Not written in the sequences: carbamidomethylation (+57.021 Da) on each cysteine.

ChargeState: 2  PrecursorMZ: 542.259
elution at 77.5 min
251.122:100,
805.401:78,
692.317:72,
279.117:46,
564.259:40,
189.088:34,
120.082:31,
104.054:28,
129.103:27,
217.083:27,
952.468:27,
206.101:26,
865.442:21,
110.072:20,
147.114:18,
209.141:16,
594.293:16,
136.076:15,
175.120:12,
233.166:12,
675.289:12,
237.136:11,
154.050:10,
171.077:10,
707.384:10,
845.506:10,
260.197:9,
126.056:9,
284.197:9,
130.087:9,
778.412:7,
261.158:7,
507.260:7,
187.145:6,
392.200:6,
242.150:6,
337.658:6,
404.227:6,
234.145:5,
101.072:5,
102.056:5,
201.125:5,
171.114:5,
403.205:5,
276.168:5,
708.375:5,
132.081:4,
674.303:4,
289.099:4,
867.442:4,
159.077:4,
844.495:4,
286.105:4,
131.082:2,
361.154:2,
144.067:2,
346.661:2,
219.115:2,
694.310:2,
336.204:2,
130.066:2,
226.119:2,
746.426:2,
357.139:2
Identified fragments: y1 +R at 175.120 | y2 +T at 276.168 | y3 +Q at 404.227 | y4 +C at 564.259 | y5 +Q at 692.317 | y5²⁺ at 346.661 | y6 +I at 805.401 | y6²⁺ at 403.205 | y7 +F at 952.468 | b2 +MF at 279.117 | b3 +I at 392.200 | y5-H2O at 674.303 | y5-NH3 at 675.289 | y5-H2O²⁺ at 337.658 | a2 at 251.122 | IQ internal at 242.150 | QC internal at 289.099 | immonium Q at 101.072 | immonium M at 104.054 | immonium F at 120.082
Peptide candidates: {"MFIQCQTR": 0.99}
Explained intensity: 54%
From protein: Phosphatidylinositide phosphatase SAC2 (INPP5F, Q9Y2H2)
Protein positions: 1121-1128
Protein's organism: Homo sapiens
Observed mass: 1082.503 Da
Order not shown by the fragments: none

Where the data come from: The specimen is from Homo sapiens. Experimental condition: material: cell line; strain: TYKNU. Proteins were proteolysed with trypsin. Fragmentation mode: HCD.